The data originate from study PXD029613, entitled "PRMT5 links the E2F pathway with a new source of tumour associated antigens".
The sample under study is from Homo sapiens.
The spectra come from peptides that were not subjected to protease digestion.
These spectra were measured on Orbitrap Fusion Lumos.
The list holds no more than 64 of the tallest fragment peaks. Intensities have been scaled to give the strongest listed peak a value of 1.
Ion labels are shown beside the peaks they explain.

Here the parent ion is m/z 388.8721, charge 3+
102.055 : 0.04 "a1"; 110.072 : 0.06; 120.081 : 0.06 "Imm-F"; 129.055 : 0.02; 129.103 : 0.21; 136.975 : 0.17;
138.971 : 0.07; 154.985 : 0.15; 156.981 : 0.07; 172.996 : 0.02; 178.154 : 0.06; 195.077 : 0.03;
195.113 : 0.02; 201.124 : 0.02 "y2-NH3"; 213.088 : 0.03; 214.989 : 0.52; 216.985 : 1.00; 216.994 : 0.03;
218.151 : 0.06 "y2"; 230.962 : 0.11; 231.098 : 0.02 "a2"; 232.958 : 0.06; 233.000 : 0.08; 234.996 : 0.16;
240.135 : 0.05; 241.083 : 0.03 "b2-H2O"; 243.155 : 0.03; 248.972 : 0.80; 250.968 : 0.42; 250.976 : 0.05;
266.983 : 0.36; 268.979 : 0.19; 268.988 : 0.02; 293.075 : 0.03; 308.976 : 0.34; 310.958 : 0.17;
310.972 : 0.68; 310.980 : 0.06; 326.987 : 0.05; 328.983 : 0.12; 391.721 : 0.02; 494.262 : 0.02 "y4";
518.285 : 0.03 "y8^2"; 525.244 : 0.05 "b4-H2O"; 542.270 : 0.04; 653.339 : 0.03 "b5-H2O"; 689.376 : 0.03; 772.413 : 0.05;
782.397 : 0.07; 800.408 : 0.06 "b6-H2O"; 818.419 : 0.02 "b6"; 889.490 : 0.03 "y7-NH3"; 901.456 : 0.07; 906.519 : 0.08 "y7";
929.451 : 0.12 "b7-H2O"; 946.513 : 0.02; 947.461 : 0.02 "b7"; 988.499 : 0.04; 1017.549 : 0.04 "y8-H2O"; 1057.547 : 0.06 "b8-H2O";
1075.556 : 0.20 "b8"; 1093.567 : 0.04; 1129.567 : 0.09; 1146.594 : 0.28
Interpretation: EEQRKFEKA
Probability correct: 0.90
Modifications: none | Theoretical neutral mass: 1163.5935 Da | Mass error: +0.8 ppm | Precursor neutral mass: 1163.594 Da